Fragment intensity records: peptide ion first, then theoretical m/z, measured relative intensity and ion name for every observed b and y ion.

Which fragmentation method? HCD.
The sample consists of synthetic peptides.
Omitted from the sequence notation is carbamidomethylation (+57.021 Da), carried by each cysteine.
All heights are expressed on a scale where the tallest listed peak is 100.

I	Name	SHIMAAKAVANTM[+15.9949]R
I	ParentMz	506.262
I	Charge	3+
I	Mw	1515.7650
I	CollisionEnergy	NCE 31
#1 175.119;5 "y1"
#2 225.098;100 "b2"
#3 338.182;35 "b3"
#4 354.179;2 "y6²⁺"
#5 370.200;2 "b7²⁺"
#6 405.718;16 "b8²⁺"
#7 423.202;4 "y3"
#8 453.745;7 "y8²⁺"
#9 455.252;10 "b9²⁺"
#10 469.223;9 "b4"
#11 489.263;4 "y9²⁺"
#12 524.782;8 "y10²⁺"
#13 537.245;19 "y4"
#14 540.260;12 "b5"
#15 590.302;28 "y11²⁺"
#16 608.282;50 "y5"
#17 611.297;25 "b6"
#18 646.844;36 "y12²⁺"
#19 707.350;30 "y6"
#20 715.374;7 "y13²⁺"
#21 739.392;5 "b7"
#22 778.388;30 "y7"
#23 810.429;4 "b8"
#24 906.483;4 "y8"
#25 977.520;2 "y9"
#26 1048.557;4 "y10"

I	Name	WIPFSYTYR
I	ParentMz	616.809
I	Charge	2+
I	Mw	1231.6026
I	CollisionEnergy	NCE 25
#1 300.171;17 "b2"
#2 467.227;89 "y7²⁺"
#3 523.769;2 "y8²⁺"
#4 602.293;2 "y4"
#5 689.325;11 "y5"
#6 836.394;6 "y6"
#7 933.446;100 "y7"

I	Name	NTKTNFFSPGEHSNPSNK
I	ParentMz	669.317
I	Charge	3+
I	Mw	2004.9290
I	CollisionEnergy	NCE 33
#1 147.113;26 "y1"
#2 216.098;45 "b2"
#3 261.156;29 "y2"
#4 344.193;5 "b3"
#5 348.188;9 "y3"
#6 392.191;21 "y7²⁺"
#7 445.241;62 "y4"
#8 485.223;5 "y9²⁺"
#9 533.749;100 "y10²⁺"
#10 559.283;28 "y5"
#11 577.265;36 "y11²⁺"
#12 646.315;43 "y6"
#13 650.799;13 "y12²⁺"
#14 706.352;30 "b6"
#15 724.334;16 "y13²⁺"
#16 781.355;20 "y14²⁺"
#17 783.374;41 "y7"
#18 831.879;24 "y15²⁺"
#19 853.420;11 "b7"
#20 873.398;4 "b16²⁺"
#21 895.926;18 "y16²⁺"
#22 912.417;4 "y8"
#23 940.452;10 "b8"
#24 969.438;19 "y9"
#25 1066.491;69 "y10"
#26 1153.523;27 "y11"
#27 1300.592;4 "y12"